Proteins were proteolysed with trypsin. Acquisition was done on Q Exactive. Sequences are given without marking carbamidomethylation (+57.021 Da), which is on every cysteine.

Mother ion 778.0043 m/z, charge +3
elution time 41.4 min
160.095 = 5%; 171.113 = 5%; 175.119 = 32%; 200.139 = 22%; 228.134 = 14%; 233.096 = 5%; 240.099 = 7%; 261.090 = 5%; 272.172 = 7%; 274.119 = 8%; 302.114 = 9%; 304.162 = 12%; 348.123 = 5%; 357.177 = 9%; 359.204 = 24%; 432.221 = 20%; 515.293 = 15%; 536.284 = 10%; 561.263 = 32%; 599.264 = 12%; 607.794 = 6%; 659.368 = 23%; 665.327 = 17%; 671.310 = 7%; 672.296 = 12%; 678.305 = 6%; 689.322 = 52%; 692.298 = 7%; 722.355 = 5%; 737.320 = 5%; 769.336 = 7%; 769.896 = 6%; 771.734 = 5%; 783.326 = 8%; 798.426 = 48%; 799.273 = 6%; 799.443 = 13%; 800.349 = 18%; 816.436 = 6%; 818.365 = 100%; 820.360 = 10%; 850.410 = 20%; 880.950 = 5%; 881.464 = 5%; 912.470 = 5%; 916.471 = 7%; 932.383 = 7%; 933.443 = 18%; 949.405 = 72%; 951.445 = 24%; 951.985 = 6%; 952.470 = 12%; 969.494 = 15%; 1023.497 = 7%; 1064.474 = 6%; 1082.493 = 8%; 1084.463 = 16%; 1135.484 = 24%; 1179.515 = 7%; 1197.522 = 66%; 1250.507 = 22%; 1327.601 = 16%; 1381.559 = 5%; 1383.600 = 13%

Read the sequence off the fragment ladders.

The precursor is at m/z 778.0043, its charge is 3+, and its neutral mass is 2330.991 Da.

The y series goes from the C-terminus, and its starting value is water plus a proton (19.018):
y1 175.119: +156.101 = R
y2 304.162: +129.043 = E
y3 432.221: +128.059 = Q
y4 561.263: +129.042 = E
y5 689.322: +128.059 = Q
y6 818.365: +129.043 = E
y7 949.405: +131.040 = M
y8 1135.484: +186.079 = W
y9 1250.507: +115.023 = D
y10 1381.559: +131.052 = M
What remains between the final y ion and the whole peptide (MH+)? 950.44 = a gap (residues unknown)

In the b series, reading runs from the N-terminus and begins at a proton (1.007):
b2 171.113: +170.106 = a gap that could be A + V, or G + L/I
b(n) 536.284: +365.171 = a gap (residues unknown)
b(n) 665.327: +129.043 = E
b(n) 850.410: +185.083 = a gap that could be A + N, or G + Q
b(n) 951.445: +101.035 = T
b(n) 1082.493: +131.048 = M
b(n) 1197.522: +115.029 = D
b(n) 1383.600: +186.078 = W

These singly charged ions give only part of the sequence: (170.106 Da)(365.171 Da)E(185.083 Da)TMDWMEQEQER.

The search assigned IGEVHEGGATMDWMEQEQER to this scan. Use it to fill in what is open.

170.106 Da is IG, whose residues add up to 170.106.
365.171 Da is EVH, whose residues add up to 365.170.
185.083 Da is GGA, whose residues add up to 185.080.
Total: 2330.990 Da calculated, 2330.991 Da from the precursor.

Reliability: 0.99
Peak identities: b(2) (171.113), y(1) (175.119), TM internal (233.096), ME internal (261.090), DW-CO internal (274.119), DW internal (302.114), y(2) (304.162), TMD internal (348.123), y(3) (432.221), b(5) (536.284), y(4) (561.263), b(12)^2+ (599.264), b(6) (665.327), y(5)-H2O (671.310), y(5)-NH3 (672.296), y(5) (689.322), b(13)^2+ (692.298), y(6)-H2O (800.349), y(6) (818.365), b(9) (850.410), y(7)-NH3 (932.383), b(10)-H2O (933.443), y(7) (949.405), b(10) (951.445), b(11) (1082.493), y(8) (1135.484), b(12)-H2O (1179.515), b(12) (1197.522), y(9) (1250.507), y(10) (1381.559), b(13) (1383.600)